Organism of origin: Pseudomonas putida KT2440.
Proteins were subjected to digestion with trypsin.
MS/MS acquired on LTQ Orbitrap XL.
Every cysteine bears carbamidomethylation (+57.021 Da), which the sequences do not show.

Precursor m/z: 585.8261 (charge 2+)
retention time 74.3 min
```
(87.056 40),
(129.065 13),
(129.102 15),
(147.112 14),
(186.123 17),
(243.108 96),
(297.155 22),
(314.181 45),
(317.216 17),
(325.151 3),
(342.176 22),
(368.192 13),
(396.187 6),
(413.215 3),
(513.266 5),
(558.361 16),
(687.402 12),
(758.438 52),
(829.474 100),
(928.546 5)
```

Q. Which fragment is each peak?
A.
147.112,y1
317.216,y3
558.361,y6
687.402,y7
758.438,y8
829.474,y9
928.546,y10
129.065,b2
243.108,b3
342.176,b4
413.215,b5
129.102,y1-H2O
325.151,b4-NH3
396.187,b5-NH3
314.181,a4
87.056,imm. N

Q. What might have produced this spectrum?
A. AGNVAAEGAIAVK
Reliability: near certain, 99%

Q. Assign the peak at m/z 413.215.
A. m/z 413.215 is due to b5, that is, the first 5 residues (AGNVA), charge 1+.

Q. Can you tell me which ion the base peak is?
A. m/z 829.474 is labelled y9, which refers to the last 9 residues (AAEGAIAVK), charge 1+.

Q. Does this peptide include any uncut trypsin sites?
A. No site was missed.